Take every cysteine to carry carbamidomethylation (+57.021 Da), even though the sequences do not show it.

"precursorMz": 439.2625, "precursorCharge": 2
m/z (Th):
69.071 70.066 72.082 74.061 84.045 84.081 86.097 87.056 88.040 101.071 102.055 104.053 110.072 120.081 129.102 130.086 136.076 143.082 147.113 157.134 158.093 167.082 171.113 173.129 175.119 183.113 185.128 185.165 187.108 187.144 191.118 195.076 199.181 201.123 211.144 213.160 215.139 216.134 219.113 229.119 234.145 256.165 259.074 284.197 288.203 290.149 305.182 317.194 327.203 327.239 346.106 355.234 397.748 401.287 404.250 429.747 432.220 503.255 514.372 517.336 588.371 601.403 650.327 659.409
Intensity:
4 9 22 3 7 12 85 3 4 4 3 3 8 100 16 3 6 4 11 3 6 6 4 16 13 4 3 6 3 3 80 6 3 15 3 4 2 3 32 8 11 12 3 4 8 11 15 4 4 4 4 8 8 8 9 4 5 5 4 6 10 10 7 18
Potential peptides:
- AFAALVASK, 99%
Elemental formula: C41H68N10O11; Share of listed intensity explained: 69%; Bond coverage: 7 of 8; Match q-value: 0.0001; From protein: 26S proteasome non-ATPase regulatory subunit 1 (psmd1, A0A8C4GRV3); Precursor neutral mass: 876.510 Da
Labelled peaks: 72.082 = Imm-V, 84.081 = Imm-K-NH3, 86.097 = Imm-L/I, 120.081 = Imm-F, 129.102 = y1-H2O, 130.086 = y1-NH3, 143.082 = int AA, 147.113 = y1, 157.134 = int AL-CO, 171.113 = int VA, 185.128 = int AL, 185.165 = int LV-CO, 191.118 = a2, 213.160 = int LV, 216.134 = y2-H2O, 219.113 = b2, 234.145 = y2, 256.165 = int AAL, 284.197 = int ALV, 290.149 = b3, 305.182 = y3, 355.234 = int AALV, 404.250 = y4, 517.336 = y5, 588.371 = y6, 659.409 = y7

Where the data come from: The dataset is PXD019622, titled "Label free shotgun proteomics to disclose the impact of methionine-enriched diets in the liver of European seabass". Sample organism: Dicentrarchus labrax. Sample conditions: material: liver; time: 85 days of feeding. Proteolytic enzyme: trypsin. MS/MS acquired on Q Exactive.